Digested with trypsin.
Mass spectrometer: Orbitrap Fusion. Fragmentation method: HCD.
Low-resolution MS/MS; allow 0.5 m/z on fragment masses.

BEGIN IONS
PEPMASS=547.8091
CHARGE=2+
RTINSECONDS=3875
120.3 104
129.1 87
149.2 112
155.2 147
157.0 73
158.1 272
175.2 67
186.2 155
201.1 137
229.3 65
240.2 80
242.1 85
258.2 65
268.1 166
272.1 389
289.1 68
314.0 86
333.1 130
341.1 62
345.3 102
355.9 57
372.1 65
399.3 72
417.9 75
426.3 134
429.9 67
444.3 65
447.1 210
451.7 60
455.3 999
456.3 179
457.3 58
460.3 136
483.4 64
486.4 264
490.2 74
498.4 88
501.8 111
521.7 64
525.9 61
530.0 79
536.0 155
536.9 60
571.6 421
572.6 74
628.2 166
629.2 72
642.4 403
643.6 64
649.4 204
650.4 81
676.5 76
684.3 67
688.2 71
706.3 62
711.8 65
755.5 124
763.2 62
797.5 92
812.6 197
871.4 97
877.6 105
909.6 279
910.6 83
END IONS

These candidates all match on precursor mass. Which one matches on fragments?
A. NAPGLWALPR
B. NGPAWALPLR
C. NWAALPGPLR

Candidate A.

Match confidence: 0.99
Ions assigned: {"a_2 or y_1-NH3": 158.1, "y_1": 175.2, "b_2": 186.2, "y_2": 272.1, "y_8++": 455.3, "y_5": 642.4, "y_6": 755.5, "y_7": 812.6, "y_8": 909.6, "y_8 isotope": 910.6}